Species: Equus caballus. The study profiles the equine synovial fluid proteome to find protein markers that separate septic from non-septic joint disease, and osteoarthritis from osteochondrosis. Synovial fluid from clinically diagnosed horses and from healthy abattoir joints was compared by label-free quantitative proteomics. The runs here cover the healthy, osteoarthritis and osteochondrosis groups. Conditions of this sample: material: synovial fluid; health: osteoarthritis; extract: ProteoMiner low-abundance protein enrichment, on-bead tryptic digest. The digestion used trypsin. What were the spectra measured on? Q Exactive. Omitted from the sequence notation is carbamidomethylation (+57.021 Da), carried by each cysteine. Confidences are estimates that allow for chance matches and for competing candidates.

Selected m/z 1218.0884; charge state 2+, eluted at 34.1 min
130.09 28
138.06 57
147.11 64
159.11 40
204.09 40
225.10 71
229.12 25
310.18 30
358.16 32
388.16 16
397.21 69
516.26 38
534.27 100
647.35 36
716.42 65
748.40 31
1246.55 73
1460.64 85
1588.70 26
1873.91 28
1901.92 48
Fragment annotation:
y1-NH3: 130.09
y1: 147.11
a2: 159.11
internal HS: 225.10
y2: 310.18
internal LED: 358.16
internal HSY: 388.16
y3: 397.21
y4-H2O: 516.26
y4: 534.27
y5: 647.35
y6: 748.40
b12: 1246.55
b14: 1460.64
b15: 1588.70
a18: 1873.91
b18: 1901.92
Possible peptides:
* SVSGESGERLEDVDQVTLHSYK - 90%
Error: +0.4 ppm
Intensity explained: 81%
Bonds covered: 9 of 21
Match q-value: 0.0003
Protein match: Inter-alpha-trypsin inhibitor heavy chain 2 (ITIH2, F7DAF6)
Observed mass: 2434.162 Da
Residues whose order the peaks leave open: S1-D12, V13-D14